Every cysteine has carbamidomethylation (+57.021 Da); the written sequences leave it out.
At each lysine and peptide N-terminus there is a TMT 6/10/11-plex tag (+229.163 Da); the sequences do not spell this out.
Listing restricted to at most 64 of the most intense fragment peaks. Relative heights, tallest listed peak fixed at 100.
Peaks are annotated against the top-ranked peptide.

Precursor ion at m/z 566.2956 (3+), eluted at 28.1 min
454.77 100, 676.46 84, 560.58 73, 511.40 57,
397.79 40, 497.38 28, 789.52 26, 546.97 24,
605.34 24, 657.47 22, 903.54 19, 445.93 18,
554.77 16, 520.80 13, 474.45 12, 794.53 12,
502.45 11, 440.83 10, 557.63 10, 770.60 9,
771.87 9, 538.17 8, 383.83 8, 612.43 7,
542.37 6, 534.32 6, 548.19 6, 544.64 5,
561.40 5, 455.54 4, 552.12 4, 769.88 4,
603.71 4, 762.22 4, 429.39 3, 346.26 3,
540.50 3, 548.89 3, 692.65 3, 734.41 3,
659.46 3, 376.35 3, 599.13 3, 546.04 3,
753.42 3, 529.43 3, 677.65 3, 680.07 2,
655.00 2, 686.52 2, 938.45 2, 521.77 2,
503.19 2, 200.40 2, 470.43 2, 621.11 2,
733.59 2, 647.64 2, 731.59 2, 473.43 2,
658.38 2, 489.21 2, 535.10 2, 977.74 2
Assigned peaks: y(3)+ +NGR = 346.26, y(4)+ +Q = 474.45, y(5)+ +M = 605.34, y(7)+ +IA = 789.52, y(8)+ +N = 903.54, y(9)++ +H = 520.80, b(2)+ +AQ = 429.39, b(3)+ +I = 542.37, b(4)+ +N(deam) = 657.47, b(5)+ +H = 794.53, b(5)++ = 397.79, b(6)++ +N = 454.77, b(7)++ +I = 511.40, b(8)++ +A = 546.97, b(9)++ +M = 612.43, b(6)-H2O++ = 445.93, b(7)-H2O++ = 502.45, b(8)-H2O++ = 538.17, b(10)++ or y(6)+ = 676.46, parent-H2O+++ = 560.58, b(4)+ iso1 = 658.38
Leading candidate: AQIN(deam)HNIAMQNGR (prob. 0.99)
Modifications: deamidation on N4
Calculated monoisotopic mass: 1695.8678 Da
Error: -1.7 ppm
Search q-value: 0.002
Protein's organism: Mus musculus
Residues whose order the peaks leave open: A1-Q2, N11-R13

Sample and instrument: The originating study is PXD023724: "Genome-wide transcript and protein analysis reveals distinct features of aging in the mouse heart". Sample species: Mus musculus. Digested with trypsin. The instrument in this experiment was Orbitrap Fusion; ions were fragmented by CID. Fragment m/z values are accurate only to about 0.5.